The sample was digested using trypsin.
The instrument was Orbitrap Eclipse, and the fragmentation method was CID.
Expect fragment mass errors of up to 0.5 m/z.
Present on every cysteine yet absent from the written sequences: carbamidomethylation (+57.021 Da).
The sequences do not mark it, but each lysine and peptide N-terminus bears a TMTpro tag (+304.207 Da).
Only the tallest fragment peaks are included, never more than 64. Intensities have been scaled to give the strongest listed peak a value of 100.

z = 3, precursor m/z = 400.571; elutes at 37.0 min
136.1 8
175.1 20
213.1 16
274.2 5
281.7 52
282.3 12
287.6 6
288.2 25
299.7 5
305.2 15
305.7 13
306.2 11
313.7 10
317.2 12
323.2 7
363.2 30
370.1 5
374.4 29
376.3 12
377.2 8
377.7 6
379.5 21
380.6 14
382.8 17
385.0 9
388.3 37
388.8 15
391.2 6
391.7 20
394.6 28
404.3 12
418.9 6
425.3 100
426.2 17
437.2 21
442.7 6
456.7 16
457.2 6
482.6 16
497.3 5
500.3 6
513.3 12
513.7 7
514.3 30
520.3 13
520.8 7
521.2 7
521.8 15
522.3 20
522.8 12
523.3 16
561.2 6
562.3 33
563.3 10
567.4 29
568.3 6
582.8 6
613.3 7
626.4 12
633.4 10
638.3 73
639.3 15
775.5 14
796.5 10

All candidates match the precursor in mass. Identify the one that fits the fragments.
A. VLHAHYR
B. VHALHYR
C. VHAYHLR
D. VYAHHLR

Choice D (VYAHHLR).

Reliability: 99%
Matched peaks: 136.1 = imm(Y), 175.1 = y1, 213.1 = y3++, 281.7 = y4++, 288.2 = y2, 317.2 = y5++, 376.3 = a1, 388.3 = b4++, 394.6 = precursor-H2O+++, 404.3 = b1, 425.3 = y3, 426.2 = y3 13C, 456.7 = b5++, 513.3 = b6++, 562.3 = y4, 563.3 = y4 13C, 567.4 = b2, 568.3 = b2 13C, 633.4 = y5, 638.3 = b3, 639.3 = b3 13C, 775.5 = b4, 796.5 = y6